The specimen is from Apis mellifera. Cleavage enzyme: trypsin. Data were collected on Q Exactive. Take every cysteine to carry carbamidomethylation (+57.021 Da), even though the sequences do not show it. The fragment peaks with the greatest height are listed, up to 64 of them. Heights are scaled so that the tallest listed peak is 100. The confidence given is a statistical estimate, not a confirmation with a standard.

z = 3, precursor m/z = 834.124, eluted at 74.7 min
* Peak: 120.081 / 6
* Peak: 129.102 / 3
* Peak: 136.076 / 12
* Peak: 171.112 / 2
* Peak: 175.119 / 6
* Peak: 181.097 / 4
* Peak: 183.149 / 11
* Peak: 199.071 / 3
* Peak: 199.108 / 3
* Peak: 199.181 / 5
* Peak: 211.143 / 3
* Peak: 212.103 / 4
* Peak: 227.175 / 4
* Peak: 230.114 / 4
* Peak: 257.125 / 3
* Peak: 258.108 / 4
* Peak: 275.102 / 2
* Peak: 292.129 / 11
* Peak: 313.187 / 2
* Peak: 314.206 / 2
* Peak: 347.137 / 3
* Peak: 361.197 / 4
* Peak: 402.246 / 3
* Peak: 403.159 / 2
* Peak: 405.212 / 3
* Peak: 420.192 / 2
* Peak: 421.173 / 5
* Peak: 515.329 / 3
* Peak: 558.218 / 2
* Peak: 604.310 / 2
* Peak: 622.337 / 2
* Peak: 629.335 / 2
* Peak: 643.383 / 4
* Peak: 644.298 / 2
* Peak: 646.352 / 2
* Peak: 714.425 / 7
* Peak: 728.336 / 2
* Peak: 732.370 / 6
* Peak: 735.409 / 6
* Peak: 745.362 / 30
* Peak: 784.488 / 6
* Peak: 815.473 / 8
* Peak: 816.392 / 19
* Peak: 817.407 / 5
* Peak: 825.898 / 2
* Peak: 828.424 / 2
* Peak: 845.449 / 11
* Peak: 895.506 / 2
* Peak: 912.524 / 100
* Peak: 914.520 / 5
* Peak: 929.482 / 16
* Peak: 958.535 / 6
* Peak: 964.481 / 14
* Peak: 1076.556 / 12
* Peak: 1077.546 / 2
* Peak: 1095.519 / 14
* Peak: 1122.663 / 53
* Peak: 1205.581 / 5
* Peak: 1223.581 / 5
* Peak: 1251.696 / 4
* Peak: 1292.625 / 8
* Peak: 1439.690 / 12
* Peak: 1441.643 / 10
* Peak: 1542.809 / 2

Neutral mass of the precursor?
Evaluating 3 × (m/z − 1.00728) gives 2499.350 Da.

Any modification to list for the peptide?
Modifications to report: none.

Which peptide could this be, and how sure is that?
IAQQYQLIYQEPIPTAQLVQR
Est. probability: 99%

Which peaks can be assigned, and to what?
y8: 912.524
y10: 1122.663
immonium Y: 136.076
b7: 845.449
internal-QY: 292.129
internal-PI-CO: 183.149
y7: 815.473
y6: 714.425
b6: 732.370
b8: 958.535
y1: 175.119
internal-YQE: 421.173
internal-LI-CO: 199.181
internal-QE: 258.108
y11: 1251.696
internal-LI: 227.175
internal-PT-H2O: 181.097
y5: 643.383
y4: 515.329
internal-YQL: 405.212
internal-PT: 199.108
internal-QQ: 257.125
y3: 402.246
internal-PI: 211.143
b3: 313.187
b5: 604.310
y8-NH3: 895.506
b7-NH3: 828.424
internal-YQE-H2O: 403.159
internal-PT-CO: 171.112
Likely interfering peptide: QTFSEFLAPTGEWR/2 at m/z 834.90, with b2 230.114, y2 361.197, y6 745.362, y8 929.482, y9 1076.556, y11 1292.625, y12 1439.690